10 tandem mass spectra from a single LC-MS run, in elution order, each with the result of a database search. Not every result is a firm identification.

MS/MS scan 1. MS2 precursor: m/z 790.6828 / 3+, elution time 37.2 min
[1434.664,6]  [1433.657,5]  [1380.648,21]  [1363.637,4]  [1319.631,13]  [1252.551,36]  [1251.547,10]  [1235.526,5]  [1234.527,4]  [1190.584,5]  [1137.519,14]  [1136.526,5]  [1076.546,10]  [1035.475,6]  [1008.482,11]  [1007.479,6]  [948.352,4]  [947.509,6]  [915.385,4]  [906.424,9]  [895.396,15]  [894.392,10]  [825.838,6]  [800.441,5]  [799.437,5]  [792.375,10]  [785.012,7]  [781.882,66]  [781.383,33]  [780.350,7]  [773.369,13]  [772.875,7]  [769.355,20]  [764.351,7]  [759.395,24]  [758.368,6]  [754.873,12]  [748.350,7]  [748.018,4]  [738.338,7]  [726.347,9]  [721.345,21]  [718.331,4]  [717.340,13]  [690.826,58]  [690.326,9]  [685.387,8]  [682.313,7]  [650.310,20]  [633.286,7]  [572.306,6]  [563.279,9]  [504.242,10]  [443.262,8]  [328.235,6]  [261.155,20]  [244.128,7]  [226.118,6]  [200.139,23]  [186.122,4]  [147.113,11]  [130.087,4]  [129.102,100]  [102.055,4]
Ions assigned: 129.102: y1-H2O, 200.139: b2, 147.113: y1, 785.012: prec-NH3³⁺, 102.055: immonium E, 130.087: y1-NH3, 915.385: y16²⁺
Best hit: KANINPAHVDSEDHM[Dioxidation]ESNMAK
Certainty: outside chance, 25%
Other candidates: KANINPAHVDSEDHMESNM[Dioxidation]AK (outside chance, 10%); GKWISGFTMSYWDYNSADNK (outside chance, 5%)

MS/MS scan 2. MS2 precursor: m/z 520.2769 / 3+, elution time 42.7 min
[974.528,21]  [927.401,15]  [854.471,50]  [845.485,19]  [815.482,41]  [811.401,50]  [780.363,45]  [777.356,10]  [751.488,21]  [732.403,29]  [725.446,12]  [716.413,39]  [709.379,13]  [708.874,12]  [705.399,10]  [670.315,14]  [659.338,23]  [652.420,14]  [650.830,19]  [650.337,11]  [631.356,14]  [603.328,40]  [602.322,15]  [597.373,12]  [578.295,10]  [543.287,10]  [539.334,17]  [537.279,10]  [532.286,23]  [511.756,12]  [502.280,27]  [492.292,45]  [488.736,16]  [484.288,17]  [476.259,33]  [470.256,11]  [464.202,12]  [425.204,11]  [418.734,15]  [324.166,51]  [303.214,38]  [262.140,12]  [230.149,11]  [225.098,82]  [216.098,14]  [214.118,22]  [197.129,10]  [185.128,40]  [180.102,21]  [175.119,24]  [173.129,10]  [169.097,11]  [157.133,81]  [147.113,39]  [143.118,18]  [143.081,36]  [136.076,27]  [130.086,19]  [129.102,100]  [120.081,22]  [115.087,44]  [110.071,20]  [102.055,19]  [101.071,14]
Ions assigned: 115.087: a2, 303.214: y2, 143.081: b2, 732.403: y6, 175.119: y1, 659.338: y11²⁺, 532.286: y4, 974.528: y8, 650.830: y11-NH3²⁺, 102.055: immonium E, 845.485: y7, 602.322: y10²⁺, 101.071: immonium Q, 631.356: y5, 709.379: y12²⁺ M+1, 708.874: y12²⁺, 650.337: y11-H2O²⁺, 543.287: y9-NH3²⁺
Best hit: AAVNTQELTVNN[Deamidated]KR
Certainty: probable, 90%
Other candidates: AAVNTQELTVN[Deamidated]NKR (outside chance, 10%)
Positional isomers that this scan does not fully resolve.
Elemental formula: C64H111N21O24
Calculated mass: 1557.8111 Da
Backbone bonds with an ion: 10 of 13

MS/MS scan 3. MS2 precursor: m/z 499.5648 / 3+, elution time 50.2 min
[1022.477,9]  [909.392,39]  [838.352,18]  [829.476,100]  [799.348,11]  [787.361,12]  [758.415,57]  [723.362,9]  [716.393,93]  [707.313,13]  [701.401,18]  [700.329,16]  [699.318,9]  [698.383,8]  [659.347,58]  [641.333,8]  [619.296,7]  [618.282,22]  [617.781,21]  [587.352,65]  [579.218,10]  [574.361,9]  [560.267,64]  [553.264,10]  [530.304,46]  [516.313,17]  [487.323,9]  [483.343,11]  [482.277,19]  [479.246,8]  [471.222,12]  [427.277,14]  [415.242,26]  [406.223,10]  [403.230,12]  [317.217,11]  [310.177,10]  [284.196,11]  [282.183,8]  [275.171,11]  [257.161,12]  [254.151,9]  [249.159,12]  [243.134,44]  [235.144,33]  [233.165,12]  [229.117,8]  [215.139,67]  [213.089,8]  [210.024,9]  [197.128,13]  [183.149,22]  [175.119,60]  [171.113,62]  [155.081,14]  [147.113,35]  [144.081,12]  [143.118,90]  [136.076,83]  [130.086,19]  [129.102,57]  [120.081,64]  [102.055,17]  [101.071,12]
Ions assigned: 136.076: immonium Y, 560.267: y9²⁺, 175.119: y1, 659.347: b6, 909.392: y7, 235.144: a2, 618.282: y10²⁺ M+1, 617.781: y10²⁺, 838.352: y6, 102.055: immonium E, 707.313: y5, 579.218: y4, 699.318: y11²⁺, 1022.477: y8, 641.333: b6-H2O, 282.183: internal PIA
Best hit: VYDPIAMKEC[Carbamidomethyl]DR
Certainty: probable, 85%
Elemental formula: C63H101N17O21S2
Calculated mass: 1495.6799 Da
Backbone bonds with an ion: 9 of 11

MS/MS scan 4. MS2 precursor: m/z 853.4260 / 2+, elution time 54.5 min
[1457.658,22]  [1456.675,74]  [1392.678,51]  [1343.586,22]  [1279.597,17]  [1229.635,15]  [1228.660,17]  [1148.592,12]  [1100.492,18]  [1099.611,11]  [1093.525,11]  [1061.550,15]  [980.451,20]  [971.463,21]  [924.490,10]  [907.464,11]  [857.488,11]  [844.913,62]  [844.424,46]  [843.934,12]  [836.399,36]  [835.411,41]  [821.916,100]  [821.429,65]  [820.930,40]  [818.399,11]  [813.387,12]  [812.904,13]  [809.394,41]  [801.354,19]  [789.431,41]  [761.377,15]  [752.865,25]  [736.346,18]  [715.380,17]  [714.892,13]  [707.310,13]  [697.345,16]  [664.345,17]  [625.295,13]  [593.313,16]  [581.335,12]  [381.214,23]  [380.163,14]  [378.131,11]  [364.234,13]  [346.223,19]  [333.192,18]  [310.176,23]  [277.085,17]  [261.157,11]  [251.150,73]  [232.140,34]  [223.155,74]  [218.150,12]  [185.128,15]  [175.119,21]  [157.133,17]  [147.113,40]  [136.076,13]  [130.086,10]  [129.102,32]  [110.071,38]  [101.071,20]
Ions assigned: 821.429: prec-CH4SO²⁺ M+1, 844.424: prec-NH3²⁺, 820.930: prec-CH4SO²⁺, 147.113: y1, 129.102: y1-H2O, 310.176: y2, 381.214: y3, 1228.660: y10, 277.085: b2, 136.076: immonium Y, 714.892: y12²⁺, 843.934: prec-H2O²⁺, 581.335: y5, 1099.611: y9, 378.131: b3, 857.488: y7, 130.086: y1-NH3
Best hit: M[Oxidation]ETVENKYITVAYK picked at isotope +1
Certainty: probable, 90%
Elemental formula: C76H121N17O25S
Calculated mass: 1703.8440 Da
Backbone bonds with an ion: 9 of 13

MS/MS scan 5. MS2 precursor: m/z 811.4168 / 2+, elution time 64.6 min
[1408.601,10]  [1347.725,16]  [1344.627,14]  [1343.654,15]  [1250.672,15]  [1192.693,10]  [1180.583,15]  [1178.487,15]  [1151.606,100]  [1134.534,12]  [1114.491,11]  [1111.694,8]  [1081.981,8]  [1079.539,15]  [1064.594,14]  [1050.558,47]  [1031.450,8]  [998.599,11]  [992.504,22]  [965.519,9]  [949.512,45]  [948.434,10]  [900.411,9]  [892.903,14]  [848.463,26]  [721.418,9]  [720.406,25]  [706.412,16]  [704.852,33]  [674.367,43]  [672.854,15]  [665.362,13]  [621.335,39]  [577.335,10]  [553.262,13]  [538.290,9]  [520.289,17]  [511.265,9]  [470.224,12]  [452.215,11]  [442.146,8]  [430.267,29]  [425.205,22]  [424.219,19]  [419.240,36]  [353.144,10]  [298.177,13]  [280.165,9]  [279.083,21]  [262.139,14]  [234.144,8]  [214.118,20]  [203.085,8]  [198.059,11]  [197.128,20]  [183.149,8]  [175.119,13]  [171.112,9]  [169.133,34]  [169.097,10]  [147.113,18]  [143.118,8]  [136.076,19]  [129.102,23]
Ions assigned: 1151.606: y10, 1050.558: y9, 949.512: y8, 674.367: y12²⁺, 621.335: y5, 419.240: y3, 169.133: internal PV-CO, 848.463: y7, 720.406: y6, 197.128: internal PV, 520.289: y4, 1347.725: y12, 1250.672: y11, 665.362: y12-H2O²⁺, 175.119: y1, 553.262: b6-H2O, 298.177: internal PVT, 470.224: b5, 452.215: b5-H2O, 353.144: b4-H2O, 280.165: internal PVT-H2O
Best hit: EGSPVTTTQVTTPFR picked at isotope +1
Certainty: secure, 99%
Elemental formula: C70H113N19O25
Calculated mass: 1619.8155 Da
Backbone bonds with an ion: 11 of 14

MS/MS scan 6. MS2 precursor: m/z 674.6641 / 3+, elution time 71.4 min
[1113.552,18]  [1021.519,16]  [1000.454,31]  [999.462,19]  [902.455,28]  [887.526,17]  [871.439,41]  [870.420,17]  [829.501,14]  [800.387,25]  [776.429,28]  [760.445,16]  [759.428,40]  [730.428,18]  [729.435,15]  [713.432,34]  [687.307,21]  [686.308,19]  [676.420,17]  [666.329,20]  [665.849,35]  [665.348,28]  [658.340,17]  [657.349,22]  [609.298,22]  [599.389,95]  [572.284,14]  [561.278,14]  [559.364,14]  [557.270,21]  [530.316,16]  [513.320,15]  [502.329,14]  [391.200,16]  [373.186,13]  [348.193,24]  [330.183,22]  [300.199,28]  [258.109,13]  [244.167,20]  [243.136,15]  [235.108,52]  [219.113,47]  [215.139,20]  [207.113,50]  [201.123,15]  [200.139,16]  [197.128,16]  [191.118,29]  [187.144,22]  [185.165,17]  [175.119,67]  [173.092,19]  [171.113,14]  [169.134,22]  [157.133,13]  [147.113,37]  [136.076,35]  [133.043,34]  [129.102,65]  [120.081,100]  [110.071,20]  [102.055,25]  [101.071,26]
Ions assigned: 120.081: immonium F, 599.389: y5, 175.119: y1, 219.113: b2, 133.043: immonium C(cam), 713.432: y6, 191.118: a2, 300.199: y5²⁺, 101.071: immonium Q, 102.055: immonium E, 391.200: b4, 502.329: y4, 373.186: b4-H2O
Best hit: FAATLQEC[Carbamidomethyl]NDGTNPTIIR picked at isotope +1
Certainty: uncertain, 45%
Other candidates: FAATLQEC[Carbamidomethyl]NDGTNPTLIR picked at isotope +1 (uncertain, 45%)
I/L variants: identical fragment masses.

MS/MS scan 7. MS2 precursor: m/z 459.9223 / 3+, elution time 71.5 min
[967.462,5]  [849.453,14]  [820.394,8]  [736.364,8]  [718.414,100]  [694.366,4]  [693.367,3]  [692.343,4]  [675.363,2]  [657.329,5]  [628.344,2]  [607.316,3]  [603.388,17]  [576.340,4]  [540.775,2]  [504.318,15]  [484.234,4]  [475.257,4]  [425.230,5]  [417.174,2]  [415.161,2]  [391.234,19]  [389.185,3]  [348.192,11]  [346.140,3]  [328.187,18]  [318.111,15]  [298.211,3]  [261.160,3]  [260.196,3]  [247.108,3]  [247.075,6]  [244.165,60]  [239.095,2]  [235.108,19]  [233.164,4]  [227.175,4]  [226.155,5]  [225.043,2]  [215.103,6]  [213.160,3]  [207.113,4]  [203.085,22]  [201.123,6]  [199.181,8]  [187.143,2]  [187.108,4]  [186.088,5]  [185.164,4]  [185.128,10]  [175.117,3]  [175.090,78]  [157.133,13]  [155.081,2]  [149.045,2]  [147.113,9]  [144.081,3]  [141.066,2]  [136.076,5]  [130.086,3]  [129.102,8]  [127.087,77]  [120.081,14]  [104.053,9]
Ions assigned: 120.081: immonium F, 157.133: a2, 185.128: b2, 820.394: y7, 967.462: y8, 136.076: immonium Y, 657.329: y6, 484.234: y8²⁺, 175.117: y1, 298.211: b3, 540.775: y9²⁺
Best hit: IALLFYAD[Dehydrated]GEKR
Certainty: outside chance, 25%
Other candidates: IALLFYADGE[Dehydrated]KR (outside chance, 15%)
Positional isomers that this scan does not fully resolve.

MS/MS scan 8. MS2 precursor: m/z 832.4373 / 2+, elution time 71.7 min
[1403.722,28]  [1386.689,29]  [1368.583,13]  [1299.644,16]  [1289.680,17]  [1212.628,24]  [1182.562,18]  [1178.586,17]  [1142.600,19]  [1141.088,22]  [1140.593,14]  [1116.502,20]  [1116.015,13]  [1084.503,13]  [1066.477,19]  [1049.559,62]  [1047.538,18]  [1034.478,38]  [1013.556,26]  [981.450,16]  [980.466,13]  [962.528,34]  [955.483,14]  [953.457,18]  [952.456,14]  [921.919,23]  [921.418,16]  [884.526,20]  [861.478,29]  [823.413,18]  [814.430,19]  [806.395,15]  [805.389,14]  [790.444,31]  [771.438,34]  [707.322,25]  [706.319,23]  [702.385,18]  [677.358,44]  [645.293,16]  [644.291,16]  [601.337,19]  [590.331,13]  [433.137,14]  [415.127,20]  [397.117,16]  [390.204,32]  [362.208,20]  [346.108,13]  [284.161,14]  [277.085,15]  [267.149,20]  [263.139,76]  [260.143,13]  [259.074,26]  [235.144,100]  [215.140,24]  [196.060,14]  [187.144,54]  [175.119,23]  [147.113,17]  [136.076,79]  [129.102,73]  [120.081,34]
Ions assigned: 771.438: y7, 120.081: immonium F, 1386.689: y12-NH3, 1403.722: y12, 1013.556: y9, 175.119: y1, 884.526: y8, 1142.600: y10, 601.337: y5, 823.413: prec-NH3²⁺, 1289.680: y11, 260.143: b2
Best hit: MKNFEELGLSPEIR picked at isotope +1
Certainty: secure, 99%
Elemental formula: C73H119N19O23S
Calculated mass: 1661.8447 Da
Backbone bonds with an ion: 8 of 13

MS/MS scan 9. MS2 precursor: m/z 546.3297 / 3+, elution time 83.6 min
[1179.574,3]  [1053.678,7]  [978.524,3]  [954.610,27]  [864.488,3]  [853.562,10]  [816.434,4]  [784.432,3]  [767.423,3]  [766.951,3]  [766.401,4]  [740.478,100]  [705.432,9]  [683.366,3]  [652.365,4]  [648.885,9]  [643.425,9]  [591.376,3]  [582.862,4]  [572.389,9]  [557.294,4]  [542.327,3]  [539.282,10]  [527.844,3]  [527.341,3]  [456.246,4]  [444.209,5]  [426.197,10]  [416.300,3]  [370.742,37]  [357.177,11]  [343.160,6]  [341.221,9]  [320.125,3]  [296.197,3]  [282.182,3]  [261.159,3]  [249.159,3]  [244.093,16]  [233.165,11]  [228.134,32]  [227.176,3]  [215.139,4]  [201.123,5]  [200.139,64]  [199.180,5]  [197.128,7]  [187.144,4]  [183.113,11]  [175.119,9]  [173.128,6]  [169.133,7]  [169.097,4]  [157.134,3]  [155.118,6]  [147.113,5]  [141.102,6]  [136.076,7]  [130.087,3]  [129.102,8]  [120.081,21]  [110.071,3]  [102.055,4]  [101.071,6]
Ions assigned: nothing assigned
Best hit: unidentified

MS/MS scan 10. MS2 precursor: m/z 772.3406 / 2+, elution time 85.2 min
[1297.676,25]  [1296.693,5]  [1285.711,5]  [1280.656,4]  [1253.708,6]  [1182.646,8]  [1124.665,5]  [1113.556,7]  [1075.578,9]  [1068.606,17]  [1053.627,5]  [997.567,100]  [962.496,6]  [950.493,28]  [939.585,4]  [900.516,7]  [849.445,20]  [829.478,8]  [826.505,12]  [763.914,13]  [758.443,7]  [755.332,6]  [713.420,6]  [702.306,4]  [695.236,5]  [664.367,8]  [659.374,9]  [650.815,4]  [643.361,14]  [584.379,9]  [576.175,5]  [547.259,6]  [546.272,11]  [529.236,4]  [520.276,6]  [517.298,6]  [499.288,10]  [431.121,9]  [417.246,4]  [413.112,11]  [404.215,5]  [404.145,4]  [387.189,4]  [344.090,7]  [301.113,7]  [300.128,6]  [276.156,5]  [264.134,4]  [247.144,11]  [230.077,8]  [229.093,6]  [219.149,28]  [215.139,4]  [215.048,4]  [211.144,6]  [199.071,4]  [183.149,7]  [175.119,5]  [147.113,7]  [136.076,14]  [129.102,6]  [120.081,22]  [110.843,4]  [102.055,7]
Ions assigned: 950.493: y8, 120.081: immonium F, 849.445: y7, 136.076: immonium Y, 413.112: b4-H2O, 499.288: y4-H2O, 431.121: b4, 664.367: y5, 344.090: b3, 147.113: y1, 102.055: immonium E, 1113.556: y9, 129.102: y1-H2O, 517.298: y4, 404.215: y3, 695.236: b6, 576.175: b5-H2O, 276.156: y2, 215.048: b2, 387.189: y3-NH3
Best hit: C[Pyro-carbamidomethyl]AESYTGQFLQEK
Certainty: favoured, 75%

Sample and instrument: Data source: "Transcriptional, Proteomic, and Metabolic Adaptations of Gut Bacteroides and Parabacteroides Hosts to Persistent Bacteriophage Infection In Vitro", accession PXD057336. The study asks how gut Bacteroides and Parabacteroides hosts adapt to persistent phage infection (crAss-like and other phages), allowing phage and host to coexist. Four phage-host pairs were serially co-cultured with phage, or without phage as controls, for 5 days in FAB medium, with 4 biological replicates each. Cell pellets and culture supernatants were collected at mid-log phase on day 5 for proteomics. The digesting enzyme was trypsin. The fragmentation method was HCD, and the measurements were made on Orbitrap Exploris 480.